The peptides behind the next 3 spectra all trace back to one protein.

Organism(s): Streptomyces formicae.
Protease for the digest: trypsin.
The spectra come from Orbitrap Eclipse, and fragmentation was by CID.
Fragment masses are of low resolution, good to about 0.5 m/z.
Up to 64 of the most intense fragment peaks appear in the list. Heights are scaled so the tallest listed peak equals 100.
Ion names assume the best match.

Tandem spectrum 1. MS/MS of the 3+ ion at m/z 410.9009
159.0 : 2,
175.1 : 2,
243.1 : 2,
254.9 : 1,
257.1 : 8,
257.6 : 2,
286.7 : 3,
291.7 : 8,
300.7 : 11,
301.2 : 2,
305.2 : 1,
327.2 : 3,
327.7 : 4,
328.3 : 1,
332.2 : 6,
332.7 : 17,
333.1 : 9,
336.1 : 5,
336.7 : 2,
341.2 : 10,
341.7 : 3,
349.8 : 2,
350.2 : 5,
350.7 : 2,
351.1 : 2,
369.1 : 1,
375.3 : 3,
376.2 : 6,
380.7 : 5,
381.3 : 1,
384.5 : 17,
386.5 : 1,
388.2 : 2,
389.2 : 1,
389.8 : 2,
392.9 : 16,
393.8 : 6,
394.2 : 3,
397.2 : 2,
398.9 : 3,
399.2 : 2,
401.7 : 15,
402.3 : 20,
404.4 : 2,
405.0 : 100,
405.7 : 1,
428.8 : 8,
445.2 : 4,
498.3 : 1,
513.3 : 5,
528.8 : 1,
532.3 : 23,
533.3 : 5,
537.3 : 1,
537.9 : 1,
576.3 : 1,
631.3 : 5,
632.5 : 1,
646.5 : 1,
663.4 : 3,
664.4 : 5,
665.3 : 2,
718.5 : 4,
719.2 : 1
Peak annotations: 405.0 -> p-H2O 3+; 532.3 -> y5; 300.7 -> b3 2+; 341.2 -> b4-H2O 2+; 257.1 -> b2 2+ or y2-NH3; 376.2 -> b1; 350.2 -> b4 2+; 631.3 -> y6; 533.3 -> y5 isotope; 513.3 -> b2; 445.2 -> y4; 718.5 -> y7; 175.1 -> y1; 388.2 -> y3; 632.5 -> y6 isotope
Plausible peptides:
- [TMTpro]-AHSVSGNVR | 99%

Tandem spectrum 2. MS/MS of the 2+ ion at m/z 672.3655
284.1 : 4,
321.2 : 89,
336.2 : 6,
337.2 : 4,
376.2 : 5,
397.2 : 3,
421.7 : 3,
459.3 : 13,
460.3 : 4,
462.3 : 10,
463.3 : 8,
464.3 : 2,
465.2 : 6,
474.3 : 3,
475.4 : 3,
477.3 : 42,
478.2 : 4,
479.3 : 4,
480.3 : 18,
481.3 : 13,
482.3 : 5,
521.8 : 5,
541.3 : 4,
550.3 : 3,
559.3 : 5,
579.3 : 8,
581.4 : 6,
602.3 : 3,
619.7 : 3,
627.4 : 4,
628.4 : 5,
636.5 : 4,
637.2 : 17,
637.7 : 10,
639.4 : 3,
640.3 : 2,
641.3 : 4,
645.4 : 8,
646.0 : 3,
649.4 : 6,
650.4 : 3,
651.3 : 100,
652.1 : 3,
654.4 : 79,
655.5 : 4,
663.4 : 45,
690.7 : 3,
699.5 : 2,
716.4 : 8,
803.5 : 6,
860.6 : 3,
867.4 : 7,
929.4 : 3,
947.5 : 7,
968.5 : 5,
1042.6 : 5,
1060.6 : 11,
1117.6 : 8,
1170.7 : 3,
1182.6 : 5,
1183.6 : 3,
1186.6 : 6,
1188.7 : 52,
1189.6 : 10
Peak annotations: 1188.7 -> b11; 663.4 -> p-H2O 2+; 477.3 -> b2; 459.3 -> b2-H2O; 1060.6 -> b9; 1189.6 -> b11 isotope; 1117.6 -> b10; 716.4 -> b5; 645.4 -> b4; 947.5 -> b8; 867.4 -> y10; 803.5 -> b6; 376.2 -> b1; 1042.6 -> b9-H2O; 968.5 -> y11; 627.4 -> b4-H2O; 478.2 -> b2 isotope; 284.1 -> y3; 541.3 -> y6; 397.2 -> y4; 860.6 -> b7; 1170.7 -> b11-H2O; 929.4 -> b8-H2O
Plausible peptides:
- [TMTpro]-ATPAASGSLGAH | 99%

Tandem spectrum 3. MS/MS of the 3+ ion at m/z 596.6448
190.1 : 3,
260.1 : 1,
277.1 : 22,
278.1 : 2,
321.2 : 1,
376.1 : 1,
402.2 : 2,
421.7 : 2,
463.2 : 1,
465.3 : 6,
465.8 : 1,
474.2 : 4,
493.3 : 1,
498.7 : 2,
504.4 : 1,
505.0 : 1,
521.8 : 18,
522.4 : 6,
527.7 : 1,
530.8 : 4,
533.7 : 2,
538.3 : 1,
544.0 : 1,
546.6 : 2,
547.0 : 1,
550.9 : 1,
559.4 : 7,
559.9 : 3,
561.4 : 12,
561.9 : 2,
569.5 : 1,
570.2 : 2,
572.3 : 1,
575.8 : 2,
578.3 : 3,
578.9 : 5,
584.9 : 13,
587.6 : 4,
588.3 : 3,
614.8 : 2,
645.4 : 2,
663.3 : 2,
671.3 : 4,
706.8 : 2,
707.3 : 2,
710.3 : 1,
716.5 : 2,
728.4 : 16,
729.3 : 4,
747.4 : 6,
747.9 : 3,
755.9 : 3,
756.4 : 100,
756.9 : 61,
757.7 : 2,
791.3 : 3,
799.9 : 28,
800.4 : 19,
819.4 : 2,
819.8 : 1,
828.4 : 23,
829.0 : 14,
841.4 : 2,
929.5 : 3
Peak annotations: 756.4 -> b14 2+; 799.9 -> b15 2+; 828.4 -> b16 2+; 277.1 -> y3; 521.8 -> b9-H2O 2+; 728.4 -> y8; 559.4 -> b10 2+; 747.4 -> b14-H2O 2+; 474.2 -> b8 2+; 729.3 -> y8 isotope; 530.8 -> b9 2+; 671.3 -> y7; 190.1 -> y2; 929.5 -> b8-H2O; 645.4 -> b4; 663.3 -> b12 2+
Plausible peptides:
- [TMTpro]-ATPAASGSLGAHSVSGN | 99%

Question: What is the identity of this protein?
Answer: DUF4097 domain-containing protein (KY5_2565, A0A291Q7X3).

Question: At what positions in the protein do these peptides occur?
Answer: ATPAASGSLGAH (218-229), ATPAASGSLGAHSVSGN (218-234), AHSVSGNVR (228-236).

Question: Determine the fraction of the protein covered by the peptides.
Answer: 19 of its 257 residues (7%).